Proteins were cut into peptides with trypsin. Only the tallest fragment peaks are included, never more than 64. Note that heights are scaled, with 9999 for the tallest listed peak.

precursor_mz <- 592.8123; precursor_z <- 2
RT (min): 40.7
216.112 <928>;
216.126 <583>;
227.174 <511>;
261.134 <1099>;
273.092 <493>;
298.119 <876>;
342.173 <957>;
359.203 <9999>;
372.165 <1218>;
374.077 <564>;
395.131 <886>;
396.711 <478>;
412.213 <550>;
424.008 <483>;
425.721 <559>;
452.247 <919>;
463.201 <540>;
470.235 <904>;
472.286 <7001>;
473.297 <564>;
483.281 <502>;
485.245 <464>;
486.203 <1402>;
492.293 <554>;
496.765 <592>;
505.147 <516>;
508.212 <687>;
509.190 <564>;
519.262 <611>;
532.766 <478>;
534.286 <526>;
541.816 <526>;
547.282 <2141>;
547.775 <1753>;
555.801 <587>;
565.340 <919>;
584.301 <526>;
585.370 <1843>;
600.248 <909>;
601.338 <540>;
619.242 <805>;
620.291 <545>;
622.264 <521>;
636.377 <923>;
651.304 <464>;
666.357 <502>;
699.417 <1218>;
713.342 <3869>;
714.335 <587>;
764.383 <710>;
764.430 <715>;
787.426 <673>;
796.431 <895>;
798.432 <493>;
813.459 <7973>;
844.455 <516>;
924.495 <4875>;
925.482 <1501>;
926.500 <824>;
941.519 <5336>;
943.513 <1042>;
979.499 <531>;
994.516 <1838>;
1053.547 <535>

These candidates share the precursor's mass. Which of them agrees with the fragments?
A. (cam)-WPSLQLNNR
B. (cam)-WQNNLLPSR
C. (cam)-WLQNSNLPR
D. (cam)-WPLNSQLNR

Candidate B.

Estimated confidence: 90%
Matched peaks: 216.112 = a1; 227.174 = int LL; 342.173 = y3-NH3; 359.203 = y3; 372.165 = b2; 470.235 = int QNNL; 472.286 = y4; 486.203 = b3; 584.301 = prec-NH3++; 585.370 = y5; 600.248 = b4; 699.417 = y6; 713.342 = b5; 796.431 = y7-NH3; 813.459 = y7; 924.495 = y8-NH3; 941.519 = y8